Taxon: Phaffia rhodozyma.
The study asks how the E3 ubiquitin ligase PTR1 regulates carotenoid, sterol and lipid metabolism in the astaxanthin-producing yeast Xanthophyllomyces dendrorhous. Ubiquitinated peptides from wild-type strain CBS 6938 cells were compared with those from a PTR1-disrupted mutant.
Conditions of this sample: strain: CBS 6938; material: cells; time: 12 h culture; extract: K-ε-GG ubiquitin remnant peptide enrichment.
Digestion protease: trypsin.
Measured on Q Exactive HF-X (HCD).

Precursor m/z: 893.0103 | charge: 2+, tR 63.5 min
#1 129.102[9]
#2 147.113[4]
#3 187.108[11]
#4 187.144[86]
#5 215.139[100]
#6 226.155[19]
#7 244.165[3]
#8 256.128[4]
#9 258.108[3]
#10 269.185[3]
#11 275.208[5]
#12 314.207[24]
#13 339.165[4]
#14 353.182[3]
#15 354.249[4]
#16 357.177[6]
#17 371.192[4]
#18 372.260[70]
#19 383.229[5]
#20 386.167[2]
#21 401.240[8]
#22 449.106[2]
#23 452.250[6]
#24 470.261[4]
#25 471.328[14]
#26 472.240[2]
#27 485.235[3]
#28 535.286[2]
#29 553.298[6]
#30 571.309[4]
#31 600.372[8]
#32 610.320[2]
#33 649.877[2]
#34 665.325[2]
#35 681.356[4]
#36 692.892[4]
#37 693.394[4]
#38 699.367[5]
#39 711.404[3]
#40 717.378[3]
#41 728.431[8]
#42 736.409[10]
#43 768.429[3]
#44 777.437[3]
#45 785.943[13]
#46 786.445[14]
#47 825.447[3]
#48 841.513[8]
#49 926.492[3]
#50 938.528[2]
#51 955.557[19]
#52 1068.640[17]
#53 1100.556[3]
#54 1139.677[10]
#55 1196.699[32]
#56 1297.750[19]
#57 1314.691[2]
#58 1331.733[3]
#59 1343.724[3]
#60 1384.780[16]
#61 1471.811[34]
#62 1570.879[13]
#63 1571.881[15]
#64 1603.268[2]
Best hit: TIVSSTGALNLQEVPKK - confident
PTMs: none
Error: +0.9 ppm
Explained intensity: 92%
Bonds covered: 15 of 16
Protein's organism: Phaffia rhodozyma
Residues whose order the peaks leave open: T1-I2
Labelled peaks:
ion	m/z
y1-18	129.102
y1	147.113
internal-VS	187.108
a2	187.144
b2	215.139
internal-PK	226.155
internal-QE	258.108
y2	275.208
b3	314.207
internal-QEV-18	339.165
internal-LQE-18	353.182
y3-18	354.249
internal-QEV	357.177
internal-LQE	371.192
y3	372.260
b4-18	383.229
b4	401.240
b5-18	470.261
y4	471.328
internal-NLQE	485.235
b6-18	571.309
y5	600.372
y13(2+)	692.892
y13(2+) M+1	693.394
b8-18	699.367
y6-17	711.404
b8	717.378
y6	728.431
y14(2+)	736.409
y15-17(2+)	777.437
y15(2+)	785.943
y15(2+) M+1	786.445
y7	841.513
b10-18	926.492
y8-17	938.528
y8	955.557
y9	1068.640
y10	1139.677
y11	1196.699
y12	1297.750
b13	1314.691
y13	1384.780
y14	1471.811
y15	1570.879
y15 M+1	1571.881